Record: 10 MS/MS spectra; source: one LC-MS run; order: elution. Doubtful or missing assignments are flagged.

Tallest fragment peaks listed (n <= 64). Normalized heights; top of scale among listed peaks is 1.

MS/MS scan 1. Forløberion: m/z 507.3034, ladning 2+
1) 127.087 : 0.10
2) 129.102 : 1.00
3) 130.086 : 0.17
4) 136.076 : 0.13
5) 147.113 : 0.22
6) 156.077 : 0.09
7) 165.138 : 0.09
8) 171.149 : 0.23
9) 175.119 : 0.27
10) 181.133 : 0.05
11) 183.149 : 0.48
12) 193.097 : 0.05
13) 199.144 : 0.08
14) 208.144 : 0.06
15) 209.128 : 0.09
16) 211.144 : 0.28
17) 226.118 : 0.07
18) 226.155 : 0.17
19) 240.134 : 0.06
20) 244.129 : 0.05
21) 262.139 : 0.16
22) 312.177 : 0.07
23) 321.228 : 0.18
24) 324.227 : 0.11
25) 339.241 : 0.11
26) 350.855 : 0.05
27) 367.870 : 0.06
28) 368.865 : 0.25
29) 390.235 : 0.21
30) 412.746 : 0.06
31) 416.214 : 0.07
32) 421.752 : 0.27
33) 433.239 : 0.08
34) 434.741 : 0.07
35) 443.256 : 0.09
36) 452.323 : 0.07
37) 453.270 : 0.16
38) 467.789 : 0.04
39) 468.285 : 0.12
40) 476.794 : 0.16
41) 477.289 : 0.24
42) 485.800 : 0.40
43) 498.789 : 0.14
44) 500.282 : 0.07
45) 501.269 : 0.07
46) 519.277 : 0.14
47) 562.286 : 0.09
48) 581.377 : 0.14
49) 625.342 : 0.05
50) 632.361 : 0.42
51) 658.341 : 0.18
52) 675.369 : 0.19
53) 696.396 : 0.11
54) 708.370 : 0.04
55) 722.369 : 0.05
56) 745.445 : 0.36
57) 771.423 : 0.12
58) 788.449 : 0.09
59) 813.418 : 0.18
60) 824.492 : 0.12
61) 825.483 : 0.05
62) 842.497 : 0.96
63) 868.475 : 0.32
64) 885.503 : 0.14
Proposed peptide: KPILEK(carb)DK, high
Modifications: carbamylation on K6
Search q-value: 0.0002
Protein: Zn-dependent peptidase (GCM10007049_28900, A0A918UUJ1)
Location: 54-61
Neutral mass: 1012.592 Da
Order not shown by the fragments: none
Matched peaks: y1-18 129.10, y7-17 868.48, y1 147.11, y5 675.37, y5-17 658.34, b3-18 321.23, y1-17 130.09, b2 226.16, PILE internal 453.27, y2 262.14, p-17(2+) 498.79, y7 885.50, y6-17 771.42, PIL internal 324.23, b3 339.24, y7(2+) 443.26, y6 788.45, b2-17 209.13, y4 562.29, y3 433.24, b4 452.32, y3-17 416.21, y7-17(2+) 434.74, b2-18 208.14, y2-18 244.13

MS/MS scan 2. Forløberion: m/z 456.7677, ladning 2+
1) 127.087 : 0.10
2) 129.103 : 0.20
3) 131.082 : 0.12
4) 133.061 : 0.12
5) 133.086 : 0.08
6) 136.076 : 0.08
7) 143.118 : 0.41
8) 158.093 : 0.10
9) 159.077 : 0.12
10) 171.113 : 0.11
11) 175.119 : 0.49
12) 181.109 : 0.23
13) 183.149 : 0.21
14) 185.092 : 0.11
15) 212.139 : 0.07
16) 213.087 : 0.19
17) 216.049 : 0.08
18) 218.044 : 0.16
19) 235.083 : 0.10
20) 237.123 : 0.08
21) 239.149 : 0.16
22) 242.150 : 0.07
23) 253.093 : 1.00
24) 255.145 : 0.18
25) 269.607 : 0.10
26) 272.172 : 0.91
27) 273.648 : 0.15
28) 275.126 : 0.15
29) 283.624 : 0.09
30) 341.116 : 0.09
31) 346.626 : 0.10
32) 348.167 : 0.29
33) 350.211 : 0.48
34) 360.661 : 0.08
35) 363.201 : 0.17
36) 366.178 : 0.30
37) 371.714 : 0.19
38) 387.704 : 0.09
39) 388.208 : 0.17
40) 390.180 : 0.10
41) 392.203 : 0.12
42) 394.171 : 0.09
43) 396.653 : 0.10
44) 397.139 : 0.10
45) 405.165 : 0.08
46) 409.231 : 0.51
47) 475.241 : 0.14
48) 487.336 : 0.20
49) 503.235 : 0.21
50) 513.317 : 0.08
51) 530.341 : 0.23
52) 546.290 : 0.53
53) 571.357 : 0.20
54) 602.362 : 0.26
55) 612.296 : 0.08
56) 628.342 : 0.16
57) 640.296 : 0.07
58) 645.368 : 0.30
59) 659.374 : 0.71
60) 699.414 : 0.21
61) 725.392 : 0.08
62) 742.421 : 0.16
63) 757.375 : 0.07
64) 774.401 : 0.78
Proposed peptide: AVPDAK(carb)IR, high
Modifications: carbamylation on K6
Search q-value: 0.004
Protein: 60S ribosomal protein L10-B (PTSG_03139, F2U4C4)
Location: 25-32
Neutral mass: 911.521 Da
Order not shown by the fragments: A1-V2, A5-I7
Matched peaks: y1 175.12, a2 143.12, y5 645.37, y4 530.34, y6(2+) 371.71, y6-17(2+) 363.20, y6 742.42, y5-17 628.34, b2 171.11, y1-17 158.09, y6-17 725.39, y4-17 513.32

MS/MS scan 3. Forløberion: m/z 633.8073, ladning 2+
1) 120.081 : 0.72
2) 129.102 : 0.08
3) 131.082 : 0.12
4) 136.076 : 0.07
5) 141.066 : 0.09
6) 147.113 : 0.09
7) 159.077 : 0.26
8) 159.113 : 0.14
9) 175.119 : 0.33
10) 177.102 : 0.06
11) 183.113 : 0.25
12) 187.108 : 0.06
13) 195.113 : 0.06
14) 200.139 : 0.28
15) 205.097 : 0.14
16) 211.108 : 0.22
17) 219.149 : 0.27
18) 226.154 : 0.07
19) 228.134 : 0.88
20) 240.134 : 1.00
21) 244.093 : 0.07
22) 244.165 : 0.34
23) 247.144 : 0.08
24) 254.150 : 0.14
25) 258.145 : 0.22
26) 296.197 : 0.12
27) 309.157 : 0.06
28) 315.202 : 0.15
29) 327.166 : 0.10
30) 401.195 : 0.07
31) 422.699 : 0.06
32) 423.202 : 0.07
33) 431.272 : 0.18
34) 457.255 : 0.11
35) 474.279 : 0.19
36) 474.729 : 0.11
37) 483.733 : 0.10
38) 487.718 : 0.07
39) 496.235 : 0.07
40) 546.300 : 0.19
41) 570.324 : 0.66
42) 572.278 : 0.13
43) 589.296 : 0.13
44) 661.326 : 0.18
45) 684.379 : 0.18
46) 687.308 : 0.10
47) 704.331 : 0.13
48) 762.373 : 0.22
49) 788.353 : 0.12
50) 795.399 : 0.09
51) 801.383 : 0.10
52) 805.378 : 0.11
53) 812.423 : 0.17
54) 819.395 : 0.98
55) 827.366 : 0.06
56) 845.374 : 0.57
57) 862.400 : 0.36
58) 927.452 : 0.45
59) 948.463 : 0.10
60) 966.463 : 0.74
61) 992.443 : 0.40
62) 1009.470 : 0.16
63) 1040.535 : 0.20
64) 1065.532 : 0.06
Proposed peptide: ASVFGTDDQK(carb)R, high
Modifications: carbamylation on K10
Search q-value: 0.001
Protein: Major vault protein (PTSG_09266, F2UN76)
Location: 603-613
Neutral mass: 1265.600 Da
Order not shown by the fragments: A1-S2, Q9-K10
Matched peaks: b3-18 240.13, imm. F 120.08, y7-17 845.37, y8-17 992.44, y7 862.40, y1 175.12, b2 159.08, b3 258.15, y3 474.28, y8 1009.47, y5 704.33, y4-17 572.28, a2 131.08, y6-17 788.35, y6 805.38, y3-17 457.26, y5-17 687.31, b2-18 141.07, y8-18(2+) 496.24, y7-18(2+) 422.70

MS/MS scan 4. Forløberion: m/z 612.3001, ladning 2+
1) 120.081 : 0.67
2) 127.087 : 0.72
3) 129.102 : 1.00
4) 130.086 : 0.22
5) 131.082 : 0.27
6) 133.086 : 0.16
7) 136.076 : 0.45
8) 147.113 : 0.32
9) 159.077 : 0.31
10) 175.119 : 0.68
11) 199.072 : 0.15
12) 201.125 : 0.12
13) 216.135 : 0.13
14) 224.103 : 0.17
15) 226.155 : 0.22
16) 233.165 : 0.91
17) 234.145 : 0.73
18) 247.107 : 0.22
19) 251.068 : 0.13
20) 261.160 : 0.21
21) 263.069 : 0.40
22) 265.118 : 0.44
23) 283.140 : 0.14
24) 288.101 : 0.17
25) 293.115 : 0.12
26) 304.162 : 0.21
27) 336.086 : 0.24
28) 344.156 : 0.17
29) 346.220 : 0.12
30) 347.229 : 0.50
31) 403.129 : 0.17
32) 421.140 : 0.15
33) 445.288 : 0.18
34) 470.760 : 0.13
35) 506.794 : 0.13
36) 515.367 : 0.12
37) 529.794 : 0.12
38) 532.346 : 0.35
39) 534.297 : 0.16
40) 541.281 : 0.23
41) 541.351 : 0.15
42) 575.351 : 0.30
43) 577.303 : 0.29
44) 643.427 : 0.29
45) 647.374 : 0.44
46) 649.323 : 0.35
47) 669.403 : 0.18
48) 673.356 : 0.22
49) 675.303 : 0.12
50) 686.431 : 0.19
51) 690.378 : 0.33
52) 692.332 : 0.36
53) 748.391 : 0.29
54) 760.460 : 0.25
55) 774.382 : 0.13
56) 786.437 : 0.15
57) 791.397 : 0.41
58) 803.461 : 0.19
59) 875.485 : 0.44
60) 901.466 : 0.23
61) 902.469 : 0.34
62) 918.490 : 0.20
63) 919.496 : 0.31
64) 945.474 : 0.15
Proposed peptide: GTM(ox)DLDGK(carb)LSK, moderate
Neutral mass: 1222.586 Da
Matched peaks: y1-18 129.10, y2 234.15, y3 347.23, y6 690.38, y1 147.11, b2 159.08, y5 575.35, a2 131.08, y8-17 901.47, y6-17 673.36, y1-17 130.09, y8 918.49, y7 803.46, b3-18 288.10, b4-18 403.13, DGK(carb) internal 344.16, y7-17 786.44, b4 421.14, y2-18 216.14

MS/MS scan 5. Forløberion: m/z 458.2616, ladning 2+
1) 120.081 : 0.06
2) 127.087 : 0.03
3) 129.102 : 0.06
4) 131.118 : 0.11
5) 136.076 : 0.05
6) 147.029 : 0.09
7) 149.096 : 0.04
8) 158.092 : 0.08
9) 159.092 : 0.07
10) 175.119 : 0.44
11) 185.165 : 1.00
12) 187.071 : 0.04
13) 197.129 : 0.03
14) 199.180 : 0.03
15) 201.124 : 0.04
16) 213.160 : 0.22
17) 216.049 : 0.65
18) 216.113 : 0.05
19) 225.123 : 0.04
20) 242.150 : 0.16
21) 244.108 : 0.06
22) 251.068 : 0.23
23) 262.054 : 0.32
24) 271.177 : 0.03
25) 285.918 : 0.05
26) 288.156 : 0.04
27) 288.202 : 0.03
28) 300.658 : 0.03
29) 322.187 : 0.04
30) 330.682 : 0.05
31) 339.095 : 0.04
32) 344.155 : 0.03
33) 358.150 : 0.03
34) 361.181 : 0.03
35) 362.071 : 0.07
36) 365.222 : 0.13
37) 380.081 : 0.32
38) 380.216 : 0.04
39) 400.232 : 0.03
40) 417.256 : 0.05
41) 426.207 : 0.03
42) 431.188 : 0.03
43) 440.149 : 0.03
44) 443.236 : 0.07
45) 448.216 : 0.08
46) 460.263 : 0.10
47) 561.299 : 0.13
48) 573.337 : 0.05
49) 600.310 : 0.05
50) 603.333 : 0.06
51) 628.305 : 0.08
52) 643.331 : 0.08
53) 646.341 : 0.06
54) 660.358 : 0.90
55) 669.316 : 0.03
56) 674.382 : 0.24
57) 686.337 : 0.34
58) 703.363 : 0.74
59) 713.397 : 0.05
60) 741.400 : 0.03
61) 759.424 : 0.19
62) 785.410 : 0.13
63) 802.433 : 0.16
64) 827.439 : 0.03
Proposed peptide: IVGWNK(carb)R, moderate; else (carb)-IVGWNKR, very low
Localization is not certain.
Protein: CRISPR-associated endonuclease Cas9 (cas9, A0A918Q1A5)
Location: 993-999
Neutral mass: 914.509 Da
Matched peaks for the first candidate: a2 185.17, y5 703.36, y1 175.12, y5-17 686.34, b2 213.16, y6 802.43, y6-17 785.41, y3 460.26, y1-17 158.09, y3-17 443.24, imm. W 159.09, y4 646.34, GWN internal 358.15, b6 741.40

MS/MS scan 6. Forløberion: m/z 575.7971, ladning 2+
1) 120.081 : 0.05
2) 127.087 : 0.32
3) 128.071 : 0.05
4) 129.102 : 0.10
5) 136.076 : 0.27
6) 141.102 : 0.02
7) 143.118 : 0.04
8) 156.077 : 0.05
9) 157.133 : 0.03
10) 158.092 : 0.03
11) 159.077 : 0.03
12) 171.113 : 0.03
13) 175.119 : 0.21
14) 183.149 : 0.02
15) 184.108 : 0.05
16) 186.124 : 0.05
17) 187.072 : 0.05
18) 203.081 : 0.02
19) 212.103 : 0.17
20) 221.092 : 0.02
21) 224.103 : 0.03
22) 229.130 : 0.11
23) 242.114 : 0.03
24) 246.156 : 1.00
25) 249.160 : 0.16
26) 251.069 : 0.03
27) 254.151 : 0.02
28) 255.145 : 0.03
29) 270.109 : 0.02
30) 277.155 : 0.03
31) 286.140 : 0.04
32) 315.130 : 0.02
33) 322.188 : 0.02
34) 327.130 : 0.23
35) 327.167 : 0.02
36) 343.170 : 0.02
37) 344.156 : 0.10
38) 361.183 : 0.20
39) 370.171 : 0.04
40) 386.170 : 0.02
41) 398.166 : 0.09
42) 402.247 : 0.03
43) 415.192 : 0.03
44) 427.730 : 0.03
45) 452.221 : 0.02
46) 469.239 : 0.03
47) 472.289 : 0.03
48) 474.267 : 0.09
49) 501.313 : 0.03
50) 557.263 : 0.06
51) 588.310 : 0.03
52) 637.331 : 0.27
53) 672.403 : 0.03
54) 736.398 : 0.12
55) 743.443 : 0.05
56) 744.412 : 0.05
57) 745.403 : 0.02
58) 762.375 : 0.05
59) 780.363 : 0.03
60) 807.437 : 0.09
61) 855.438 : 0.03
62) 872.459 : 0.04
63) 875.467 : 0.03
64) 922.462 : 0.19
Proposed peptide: GK(carb)DAVYLDAR, high
Modifications: carbamylation on K2
Protein: Bifunctional aspartate kinase/homoserine dehydrogenase I (GCM10007049_22320, A0A918UQS6)
Location: 140-149
Neutral mass: 1149.580 Da
Order not shown by the fragments: G1-K2
Matched peaks: y2 246.16, y5 637.33, imm. Y 136.08, b3-17 327.13, y1 175.12, y3 361.18, y8 922.46, b2-17 212.10, YL-28 internal 249.16, y6 736.40, b2 229.13, b3 344.16, y7 807.44, b4-17 398.17, y4 474.27, DA internal 187.07, DAV internal 286.14, AV-28 internal 143.12, YL internal 277.16, DA-28 internal 159.08, y1-17 158.09, b4 415.19, AV internal 171.11, y3-18 343.17

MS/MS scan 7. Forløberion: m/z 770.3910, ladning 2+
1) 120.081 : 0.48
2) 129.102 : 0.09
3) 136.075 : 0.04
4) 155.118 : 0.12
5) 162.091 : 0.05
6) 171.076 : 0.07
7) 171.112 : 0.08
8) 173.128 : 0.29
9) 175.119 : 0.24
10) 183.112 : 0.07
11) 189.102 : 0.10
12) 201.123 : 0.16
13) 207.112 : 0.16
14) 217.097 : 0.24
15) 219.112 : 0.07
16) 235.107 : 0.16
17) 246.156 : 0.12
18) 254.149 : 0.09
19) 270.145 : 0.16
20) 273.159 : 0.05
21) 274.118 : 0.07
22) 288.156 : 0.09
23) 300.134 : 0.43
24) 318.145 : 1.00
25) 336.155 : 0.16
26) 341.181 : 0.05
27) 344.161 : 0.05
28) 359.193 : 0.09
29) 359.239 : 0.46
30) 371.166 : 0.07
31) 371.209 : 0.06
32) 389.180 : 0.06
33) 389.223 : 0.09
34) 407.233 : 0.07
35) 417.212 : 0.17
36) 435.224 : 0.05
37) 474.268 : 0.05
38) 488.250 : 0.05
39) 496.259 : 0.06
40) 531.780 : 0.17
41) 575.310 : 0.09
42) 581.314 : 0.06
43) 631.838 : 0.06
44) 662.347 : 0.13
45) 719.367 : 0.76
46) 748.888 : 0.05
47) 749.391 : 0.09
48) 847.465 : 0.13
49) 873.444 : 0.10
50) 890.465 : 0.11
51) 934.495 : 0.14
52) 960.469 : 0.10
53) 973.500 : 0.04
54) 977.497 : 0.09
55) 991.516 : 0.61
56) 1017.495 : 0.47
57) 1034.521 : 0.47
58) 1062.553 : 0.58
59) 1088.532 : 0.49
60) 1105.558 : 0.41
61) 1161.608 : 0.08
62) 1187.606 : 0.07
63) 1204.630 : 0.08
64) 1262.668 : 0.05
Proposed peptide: no confident match
Neutral mass: 1538.767 Da

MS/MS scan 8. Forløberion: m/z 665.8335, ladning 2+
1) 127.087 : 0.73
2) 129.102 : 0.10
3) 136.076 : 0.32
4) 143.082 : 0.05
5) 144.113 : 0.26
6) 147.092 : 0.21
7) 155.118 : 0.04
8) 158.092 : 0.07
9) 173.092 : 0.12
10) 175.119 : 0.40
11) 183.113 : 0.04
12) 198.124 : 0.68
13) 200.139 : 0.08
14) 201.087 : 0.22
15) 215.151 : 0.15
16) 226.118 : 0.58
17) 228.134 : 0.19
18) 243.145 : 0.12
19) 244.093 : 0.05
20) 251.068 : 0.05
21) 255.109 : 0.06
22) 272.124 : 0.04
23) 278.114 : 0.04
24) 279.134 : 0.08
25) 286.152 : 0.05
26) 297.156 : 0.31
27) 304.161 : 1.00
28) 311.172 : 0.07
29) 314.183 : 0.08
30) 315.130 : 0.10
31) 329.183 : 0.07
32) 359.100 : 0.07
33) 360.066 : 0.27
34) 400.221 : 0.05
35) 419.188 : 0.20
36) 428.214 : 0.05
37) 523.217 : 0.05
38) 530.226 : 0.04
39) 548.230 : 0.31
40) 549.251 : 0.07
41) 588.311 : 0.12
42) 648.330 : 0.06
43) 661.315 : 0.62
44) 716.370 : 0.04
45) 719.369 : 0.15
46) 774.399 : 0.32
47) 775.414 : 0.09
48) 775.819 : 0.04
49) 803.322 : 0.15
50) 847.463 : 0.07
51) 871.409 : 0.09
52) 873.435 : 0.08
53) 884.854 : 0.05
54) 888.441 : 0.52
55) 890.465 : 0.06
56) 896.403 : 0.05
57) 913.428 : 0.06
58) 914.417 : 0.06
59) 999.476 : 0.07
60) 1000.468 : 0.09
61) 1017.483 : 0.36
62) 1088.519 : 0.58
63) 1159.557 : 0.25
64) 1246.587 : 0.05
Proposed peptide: K(carb)AAENLLEDER, high; else (carb)-KAAENLLEDER, very low
Localization is not certain.
Modifications: carbamylation on K1
Protein: Sensory/regulatory protein RpfC (GCM10007049_01940, A0A918UJ71)
Location: 528-538
Neutral mass: 1329.652 Da
Order not shown by the fragments: none
Matched peaks for the first candidate: y2 304.16, y5 661.32, y9 1088.52, b2-17 226.12, y7 888.44, y1 175.12, y8 1017.48, y6 774.40, y4 548.23, b3-17 297.16, a1 144.11, y10 1159.56, AE internal 201.09, y3 419.19, NL internal 228.13, a2 215.15, AE-28 internal 173.09, b2 243.15, AEN internal 315.13, y7-17 871.41, NL-28 internal 200.14, b5(2+) 279.13, b3 314.18, y1-17 158.09, y8-18 999.48, AA internal 143.08, y2-18 286.15, EN internal 244.09, AENL internal 428.21, AAE internal 272.12

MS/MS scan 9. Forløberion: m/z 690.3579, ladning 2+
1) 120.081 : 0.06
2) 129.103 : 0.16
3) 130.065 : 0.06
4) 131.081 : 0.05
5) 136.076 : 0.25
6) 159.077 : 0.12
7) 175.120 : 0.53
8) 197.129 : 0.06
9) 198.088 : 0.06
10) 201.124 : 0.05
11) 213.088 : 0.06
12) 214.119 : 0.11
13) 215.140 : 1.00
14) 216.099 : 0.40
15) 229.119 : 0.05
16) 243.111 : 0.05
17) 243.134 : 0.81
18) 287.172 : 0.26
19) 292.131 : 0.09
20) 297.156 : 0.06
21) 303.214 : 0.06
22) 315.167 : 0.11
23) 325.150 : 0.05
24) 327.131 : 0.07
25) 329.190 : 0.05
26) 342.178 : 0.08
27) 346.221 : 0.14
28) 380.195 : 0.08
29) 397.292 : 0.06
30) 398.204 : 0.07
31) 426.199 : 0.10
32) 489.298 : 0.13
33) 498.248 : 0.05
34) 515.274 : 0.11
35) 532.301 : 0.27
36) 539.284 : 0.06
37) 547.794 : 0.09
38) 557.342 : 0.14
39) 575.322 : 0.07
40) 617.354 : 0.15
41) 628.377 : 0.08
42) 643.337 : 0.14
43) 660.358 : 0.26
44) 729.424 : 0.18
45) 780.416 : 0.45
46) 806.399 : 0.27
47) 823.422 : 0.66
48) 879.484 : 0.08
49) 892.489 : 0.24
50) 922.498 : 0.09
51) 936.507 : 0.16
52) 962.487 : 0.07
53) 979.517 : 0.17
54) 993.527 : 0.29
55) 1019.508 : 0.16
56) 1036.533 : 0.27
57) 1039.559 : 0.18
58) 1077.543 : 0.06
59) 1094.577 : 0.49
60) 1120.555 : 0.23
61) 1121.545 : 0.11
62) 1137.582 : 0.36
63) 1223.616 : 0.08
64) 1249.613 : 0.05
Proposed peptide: LETGGVYQWK(carb)R, high
Modifications: carbamylation on K10
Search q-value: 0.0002
Protein: Glutamate synthase [NADPH] large chain (GCM10007049_12520, A0A918PU68)
Location: 792-802
Neutral mass: 1378.701 Da
Order not shown by the fragments: L1-E2
Matched peaks: a2 215.14, b2 243.13, y5 823.42, y1 175.12, TGG internal 216.10, y9 1137.58, y8 1036.53, y5-17 806.40, y3 532.30, y4 660.36, imm. Y 136.08, y9-17 1120.56, y7 979.52, y8-17 1019.51, y4-17 643.34, y2 346.22, TG internal 159.08, TGGV internal 315.17, GGV internal 214.12, y3-17 515.27, YQ internal 292.13, y6 922.50, y7-17 962.49, b6-18 539.28, TGG-18 internal 198.09, TG-28 internal 131.08, y2-17 329.19

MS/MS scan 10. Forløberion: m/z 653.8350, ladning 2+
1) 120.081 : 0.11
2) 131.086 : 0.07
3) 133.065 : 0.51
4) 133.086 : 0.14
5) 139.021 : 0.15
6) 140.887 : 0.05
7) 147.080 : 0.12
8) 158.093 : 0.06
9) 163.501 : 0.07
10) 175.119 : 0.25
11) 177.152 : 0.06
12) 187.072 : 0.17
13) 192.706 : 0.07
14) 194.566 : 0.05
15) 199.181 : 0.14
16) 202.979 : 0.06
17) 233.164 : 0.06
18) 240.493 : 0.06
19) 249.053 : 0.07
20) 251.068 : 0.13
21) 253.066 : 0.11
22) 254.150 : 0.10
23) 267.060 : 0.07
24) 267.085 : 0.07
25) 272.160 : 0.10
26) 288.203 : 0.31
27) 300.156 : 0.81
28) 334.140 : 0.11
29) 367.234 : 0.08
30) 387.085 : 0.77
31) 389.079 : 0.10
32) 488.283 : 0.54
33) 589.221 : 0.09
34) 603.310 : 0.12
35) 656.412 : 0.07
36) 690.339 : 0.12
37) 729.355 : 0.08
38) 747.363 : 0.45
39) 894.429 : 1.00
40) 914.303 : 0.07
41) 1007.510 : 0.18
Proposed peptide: ADLIFGSN(deam)AELR, very high
Modifications: deamidation on N8
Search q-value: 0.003
Protein: Catalase-peroxidase (katG, A0A918PTF5)
Location: 697-708
Neutral mass: 1305.655 Da
Order not shown by the fragments: A1-D2, A9-E10
Matched peaks: y8 894.43, b3 300.16, y4 488.28, y7 747.36, y2 288.20, y1 175.12, y9 1007.51, b2 187.07, y5 603.31, y6 690.34, imm. F 120.08, a3 272.16, y7-18 729.36, y1-17 158.09

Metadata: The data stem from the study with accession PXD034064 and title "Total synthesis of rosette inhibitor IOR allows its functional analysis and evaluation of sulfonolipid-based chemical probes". Enzyme used for proteolysis: trypsin.